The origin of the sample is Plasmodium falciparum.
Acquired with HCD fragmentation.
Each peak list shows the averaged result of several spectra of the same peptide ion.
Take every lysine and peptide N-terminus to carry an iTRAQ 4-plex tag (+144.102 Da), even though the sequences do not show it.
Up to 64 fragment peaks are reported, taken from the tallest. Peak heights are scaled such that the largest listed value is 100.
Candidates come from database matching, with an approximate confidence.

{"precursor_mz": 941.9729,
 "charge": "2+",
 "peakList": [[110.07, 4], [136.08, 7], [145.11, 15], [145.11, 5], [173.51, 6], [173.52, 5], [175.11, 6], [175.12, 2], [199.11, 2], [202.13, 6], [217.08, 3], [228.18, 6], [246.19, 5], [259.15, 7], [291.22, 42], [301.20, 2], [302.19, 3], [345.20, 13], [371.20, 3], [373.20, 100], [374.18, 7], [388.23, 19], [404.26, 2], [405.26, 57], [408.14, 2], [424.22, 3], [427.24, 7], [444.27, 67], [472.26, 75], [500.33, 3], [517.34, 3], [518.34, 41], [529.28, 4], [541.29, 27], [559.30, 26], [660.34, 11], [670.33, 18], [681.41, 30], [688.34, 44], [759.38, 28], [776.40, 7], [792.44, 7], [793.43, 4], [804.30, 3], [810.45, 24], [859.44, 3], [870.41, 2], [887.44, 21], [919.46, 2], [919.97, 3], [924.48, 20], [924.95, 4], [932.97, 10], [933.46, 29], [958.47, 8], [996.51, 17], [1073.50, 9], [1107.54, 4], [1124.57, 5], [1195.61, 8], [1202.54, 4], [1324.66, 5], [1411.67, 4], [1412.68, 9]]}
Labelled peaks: 136.08: imm(Y) | 145.11: tag ion | 202.13: b1 | 217.08: internal SE | 259.15: b2 | 291.22: y1 | 345.20: a3 | 373.20: b3 | 388.23: y2-NH3 | 405.26: y2 | 408.14: internal DEY | 444.27: a4 | 472.26: b4 | 500.33: y3-H2O | 518.34: y3 | 541.29: b5-H2O | 559.30: b5 | 660.34: a6 | 670.33: b6-H2O | 681.41: y4 | 688.34: b6 | 759.38: b7 | 792.44: y5-H2O | 793.43: y5-H2O 13C | 810.45: y5 | 859.44: a8 | 870.41: b8-NH3 | 887.44: b8 | 932.97: parent-H2O++ | 933.46: parent-NH3++ | 958.47: b9 | 996.51: y7 | 1073.50: b10 | 1107.54: y8-NH3 | 1124.57: y8 | 1195.61: y9 | 1202.54: b11 | 1324.66: y10 | 1411.67: y11
Putative IDs:
- GGNVSEAQADEYLNK (near certain)
Calculated mass: 1881.9312 Da; Matched intensity: 87%; Bonds covered: 14 of 14